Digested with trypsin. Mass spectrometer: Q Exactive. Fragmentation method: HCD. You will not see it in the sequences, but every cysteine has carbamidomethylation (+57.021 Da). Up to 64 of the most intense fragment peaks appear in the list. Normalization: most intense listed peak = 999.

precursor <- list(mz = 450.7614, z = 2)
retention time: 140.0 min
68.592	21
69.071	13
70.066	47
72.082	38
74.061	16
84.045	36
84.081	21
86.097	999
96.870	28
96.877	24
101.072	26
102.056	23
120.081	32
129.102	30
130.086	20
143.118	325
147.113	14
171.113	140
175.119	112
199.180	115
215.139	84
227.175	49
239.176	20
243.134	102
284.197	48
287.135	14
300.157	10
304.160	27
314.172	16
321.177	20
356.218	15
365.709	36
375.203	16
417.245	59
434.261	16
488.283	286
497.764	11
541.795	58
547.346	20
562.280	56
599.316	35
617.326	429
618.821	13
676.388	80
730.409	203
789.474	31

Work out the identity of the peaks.
m/z 175.119: y1 +R
m/z 304.160: y2 +E
m/z 417.245: y3 +L
m/z 488.283: y4 +A
m/z 617.326: y5 +E
m/z 730.409: y6 +I
m/z 365.709: y6++
m/z 171.113: b2 +GL
m/z 284.197: b3 +I
m/z 287.135: y2-NH3
m/z 599.316: y5-H2O
m/z 143.118: a2
m/z 199.180: int LI-CO
m/z 215.139: int IE-CO
m/z 227.175: int LI
m/z 243.134: int IE
m/z 314.172: int IEA
m/z 356.218: int LIE
m/z 84.045: imm. E-H2O
m/z 86.097: imm. L/I
m/z 102.056: imm. E

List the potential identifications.
GLIEALER - firm, 99%

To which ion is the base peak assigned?
It is imm. L/I at m/z 86.097: the immonium ion of leucine or isoleucine.

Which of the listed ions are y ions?
y1, y2, y3, y4, y5 and y6.